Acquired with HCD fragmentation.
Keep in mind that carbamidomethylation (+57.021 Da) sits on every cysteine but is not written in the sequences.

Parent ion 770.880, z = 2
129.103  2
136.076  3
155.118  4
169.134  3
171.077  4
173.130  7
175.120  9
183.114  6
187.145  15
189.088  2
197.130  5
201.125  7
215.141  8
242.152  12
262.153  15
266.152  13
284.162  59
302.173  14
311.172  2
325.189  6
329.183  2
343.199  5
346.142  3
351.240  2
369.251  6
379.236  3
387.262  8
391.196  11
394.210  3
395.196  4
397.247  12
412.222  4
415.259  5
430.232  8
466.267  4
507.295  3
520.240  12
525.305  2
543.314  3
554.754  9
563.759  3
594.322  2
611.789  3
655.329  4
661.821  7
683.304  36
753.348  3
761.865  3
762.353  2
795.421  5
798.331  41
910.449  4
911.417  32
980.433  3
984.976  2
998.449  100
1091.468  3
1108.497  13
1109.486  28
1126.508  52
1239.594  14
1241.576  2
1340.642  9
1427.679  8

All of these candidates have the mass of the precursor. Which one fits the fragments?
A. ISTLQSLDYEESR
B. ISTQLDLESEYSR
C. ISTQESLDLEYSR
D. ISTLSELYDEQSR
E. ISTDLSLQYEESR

A fits best. Tally of matched b and y ions: 17 for A, 10 for B, 8 for C, 11 for D and 10 for E.

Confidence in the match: 0.99
Interpreted peaks: 998.449 = y8; 284.162 = b3-H2O; 1126.508 = y9; 798.331 = y6; 683.304 = y5; 911.417 = y7; 1109.486 = y9-NH3; 187.145 = int(TL-CO); 262.153 = y2; 302.173 = b3; 1239.594 = y10; 1108.497 = y9-H2O; 520.240 = y4; 397.247 = b4-H2O; 242.152 = int(LQ); 391.196 = y3; 554.754 = y9-H2O²⁺; 1340.642 = y11; 175.120 = y1; 1427.679 = y12; 215.141 = int(TL); 430.232 = int(STLQ); 387.262 = a4; 173.130 = a2; 661.821 = y11-H2O²⁺; 201.125 = b2; 183.114 = b2-H2O; 325.189 = int(TLQ-H2O); 415.259 = b4; 197.130 = int(TL-H2O); 343.199 = int(TLQ); 171.077 = int(ST-H2O); 611.789 = y10-NH3²⁺; 543.314 = b5; 136.076 = immonium Y; 980.433 = y8-H2O; 563.759 = y9²⁺; 311.172 = int(LQS-H2O); 329.183 = int(LQS); 525.305 = b5-H2O; 189.088 = int(ST)